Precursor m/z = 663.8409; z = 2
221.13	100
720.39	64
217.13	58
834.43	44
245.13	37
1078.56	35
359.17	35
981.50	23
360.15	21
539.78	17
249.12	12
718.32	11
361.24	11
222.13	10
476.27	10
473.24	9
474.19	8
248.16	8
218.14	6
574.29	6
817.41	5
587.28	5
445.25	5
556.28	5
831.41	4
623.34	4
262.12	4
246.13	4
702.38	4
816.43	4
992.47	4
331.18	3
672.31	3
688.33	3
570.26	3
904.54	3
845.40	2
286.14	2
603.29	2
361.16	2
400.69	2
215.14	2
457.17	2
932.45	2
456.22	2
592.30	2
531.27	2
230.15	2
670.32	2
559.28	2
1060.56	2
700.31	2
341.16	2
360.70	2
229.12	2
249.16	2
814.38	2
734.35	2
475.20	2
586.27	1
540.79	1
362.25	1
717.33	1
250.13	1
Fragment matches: y2 (248.16), y3 (361.24), y4 (476.27), y5 (623.34), y6 (720.39), y6^2 (360.70), y7 (834.43), y8 (981.50), y9 (1078.56), y9^2 (539.78), b2 (249.12), y2-H2O (230.15), y6-H2O (702.38), y7-H2O (816.43), y7-NH3 (817.41), y9-H2O (1060.56), y9-NH3^2 (531.27), a2 (221.13), int LT (215.14), int FP (245.13), int FN (262.12), int PFN (359.17), int PFNP (456.22), int PFDL (473.24), int PFNPF (603.29), int PFNPFD (718.32)
Best match: TFPFNPFDLTK (99%)
Mods: none
Chemical formula: C65H91N13O17
Precursor error: +1.2 ppm
Share of listed intensity explained: 71%
Bond coverage: 8 of 10
Precursor neutral mass: 1325.667 Da
Cleavage: one end was not made by the enzyme
Residues whose order the peaks leave open: T1-F2, T10-K11

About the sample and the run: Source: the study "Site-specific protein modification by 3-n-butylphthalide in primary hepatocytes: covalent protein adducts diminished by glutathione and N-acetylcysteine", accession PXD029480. Sampled organism(s): Rattus norvegicus. Primary rat hepatocyte proteins digested and analysed by LC-MS/MS on a Q Exactive HF-X to identify 3-OH-NBP-modified Cys, Lys and Ser sites. Protein digestion was performed with trypsin. Mass spectrometer: Q Exactive HF-X.